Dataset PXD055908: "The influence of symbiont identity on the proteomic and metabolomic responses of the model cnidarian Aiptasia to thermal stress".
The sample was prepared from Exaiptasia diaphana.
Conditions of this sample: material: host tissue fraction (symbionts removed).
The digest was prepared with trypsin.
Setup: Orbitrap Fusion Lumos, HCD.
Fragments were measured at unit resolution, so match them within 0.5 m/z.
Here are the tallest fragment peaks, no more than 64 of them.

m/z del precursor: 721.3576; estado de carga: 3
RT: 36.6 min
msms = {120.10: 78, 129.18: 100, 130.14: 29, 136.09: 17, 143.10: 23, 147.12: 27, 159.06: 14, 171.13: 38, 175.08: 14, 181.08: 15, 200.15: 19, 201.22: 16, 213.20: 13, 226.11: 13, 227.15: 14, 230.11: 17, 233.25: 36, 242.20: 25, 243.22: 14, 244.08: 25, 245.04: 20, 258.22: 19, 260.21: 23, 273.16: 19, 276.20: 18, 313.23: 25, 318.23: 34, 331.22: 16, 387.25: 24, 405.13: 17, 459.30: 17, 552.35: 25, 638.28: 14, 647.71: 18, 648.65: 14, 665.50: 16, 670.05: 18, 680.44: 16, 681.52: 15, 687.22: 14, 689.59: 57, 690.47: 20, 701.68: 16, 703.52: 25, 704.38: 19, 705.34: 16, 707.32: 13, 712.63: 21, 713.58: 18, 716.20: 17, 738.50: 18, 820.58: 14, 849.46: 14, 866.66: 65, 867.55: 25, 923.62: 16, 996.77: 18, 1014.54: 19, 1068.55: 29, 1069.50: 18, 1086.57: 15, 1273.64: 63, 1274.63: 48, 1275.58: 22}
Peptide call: VAFISATAKPENDDEDAQLK [0.99]
PTMs: none
Mass error: -1.4 ppm
Explained intensity: 39%
Bond coverage: 9 of 19
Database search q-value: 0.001
Source protein: Dolichyl-diphosphooligosaccharide--protein glycosyltransferase subunit 1 (A0A913YBF1)
Location: 77-96
Organism: Exaiptasia diaphana
Identified fragments: immonium F at 120.10, y1-18 at 129.18, a2 at 143.10, y1 at 147.12, b2 at 171.13, y2-18 at 242.20, y2 at 260.21, b3 at 318.23, y4 at 459.30, y12^2+ at 701.68, y6 at 703.52, y16^2+ at 866.66, y18^2+ at 996.77, y11 at 1273.64, y11 iso1 at 1274.63